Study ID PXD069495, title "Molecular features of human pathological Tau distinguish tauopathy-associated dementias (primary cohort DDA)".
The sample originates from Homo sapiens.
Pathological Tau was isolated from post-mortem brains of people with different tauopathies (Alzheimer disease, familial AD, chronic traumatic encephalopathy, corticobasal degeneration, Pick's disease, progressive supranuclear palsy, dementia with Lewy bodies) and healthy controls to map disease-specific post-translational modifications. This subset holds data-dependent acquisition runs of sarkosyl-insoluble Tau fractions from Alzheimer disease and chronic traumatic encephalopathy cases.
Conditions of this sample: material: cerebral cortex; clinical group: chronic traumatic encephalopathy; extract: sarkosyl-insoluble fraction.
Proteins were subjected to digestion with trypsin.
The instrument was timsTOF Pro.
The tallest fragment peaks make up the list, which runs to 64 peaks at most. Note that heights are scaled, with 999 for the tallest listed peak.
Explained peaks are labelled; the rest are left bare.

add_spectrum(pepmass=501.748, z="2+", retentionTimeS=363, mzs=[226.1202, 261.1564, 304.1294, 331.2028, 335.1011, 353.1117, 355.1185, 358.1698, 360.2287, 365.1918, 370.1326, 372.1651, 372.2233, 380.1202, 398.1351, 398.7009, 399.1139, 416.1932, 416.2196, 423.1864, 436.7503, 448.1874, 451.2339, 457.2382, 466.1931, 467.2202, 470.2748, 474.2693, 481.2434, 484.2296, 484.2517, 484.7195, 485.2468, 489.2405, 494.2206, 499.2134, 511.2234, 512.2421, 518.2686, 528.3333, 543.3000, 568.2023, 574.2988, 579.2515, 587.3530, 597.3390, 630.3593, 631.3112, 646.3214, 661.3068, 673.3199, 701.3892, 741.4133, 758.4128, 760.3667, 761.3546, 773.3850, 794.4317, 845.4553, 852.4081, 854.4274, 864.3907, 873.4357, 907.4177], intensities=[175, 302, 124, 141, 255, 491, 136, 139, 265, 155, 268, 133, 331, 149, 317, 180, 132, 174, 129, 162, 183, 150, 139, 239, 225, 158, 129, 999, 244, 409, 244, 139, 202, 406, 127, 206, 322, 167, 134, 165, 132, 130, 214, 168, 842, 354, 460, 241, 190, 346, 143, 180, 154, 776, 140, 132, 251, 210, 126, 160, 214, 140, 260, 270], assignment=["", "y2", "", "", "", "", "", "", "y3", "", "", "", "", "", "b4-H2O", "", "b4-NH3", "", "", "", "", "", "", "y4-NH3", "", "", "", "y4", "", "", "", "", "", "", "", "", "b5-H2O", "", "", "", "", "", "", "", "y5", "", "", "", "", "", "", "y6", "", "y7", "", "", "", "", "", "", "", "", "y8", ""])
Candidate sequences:
1. EDGNINVNK (prob. 0.99)
PTMs: none
Molecular formula: C40H67N13O17
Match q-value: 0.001
Protein: Dihydropyrimidinase-related protein 1 (CRMP1, Q14194)
Observed mass: 1001.481 Da
Order not shown by the fragments: N8-K9